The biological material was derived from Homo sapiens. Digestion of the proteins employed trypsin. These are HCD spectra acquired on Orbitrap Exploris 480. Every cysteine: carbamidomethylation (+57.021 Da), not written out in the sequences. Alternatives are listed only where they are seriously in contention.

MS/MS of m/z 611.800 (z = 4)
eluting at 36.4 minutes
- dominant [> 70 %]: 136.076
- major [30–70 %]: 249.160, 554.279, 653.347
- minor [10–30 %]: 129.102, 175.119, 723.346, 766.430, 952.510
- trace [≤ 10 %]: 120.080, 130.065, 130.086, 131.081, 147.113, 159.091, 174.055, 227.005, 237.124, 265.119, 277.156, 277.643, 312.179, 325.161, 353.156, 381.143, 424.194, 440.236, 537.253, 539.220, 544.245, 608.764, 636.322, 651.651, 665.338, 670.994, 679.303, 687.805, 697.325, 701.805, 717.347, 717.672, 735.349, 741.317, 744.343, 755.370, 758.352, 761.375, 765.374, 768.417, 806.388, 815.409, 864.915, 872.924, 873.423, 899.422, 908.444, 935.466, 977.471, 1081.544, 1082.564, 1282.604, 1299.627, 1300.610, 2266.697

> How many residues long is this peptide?
Length: 20 residues.

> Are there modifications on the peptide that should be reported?
Yes. What should be reported: dioxidation on W12.

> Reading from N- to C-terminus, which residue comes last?
Residue: arginine (R).

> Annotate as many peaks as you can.
Y immonium = 136.076, W immonium = 159.091, y1 = 175.119, a2 = 249.160, b2 = 277.156, y4(2+) = 277.643, y2 = 312.179, internal-GTGH = 353.156, y3 = 440.236, y4-NH3 = 537.253, y4 = 554.279, y5-NH3 = 636.322, y15(3+) = 651.651, y5 = 653.347, y18(3+) = 723.346, y6 = 766.430, y12(2+) = 815.409, y13(2+) = 872.924, y13(2+) isotope = 873.423, y14(2+) = 908.444, y7 = 952.510, y8 = 1081.544, y9-NH3 = 1282.604, y9 = 1299.627

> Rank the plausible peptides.
YIGTGHADTTKW[Dioxidation]EWLVNQHR, 0.90

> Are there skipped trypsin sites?
1 in total, after K11.

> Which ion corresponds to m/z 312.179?
The signal at m/z 312.179 corresponds to y2, namely the last 2 residues (HR), charge 1+.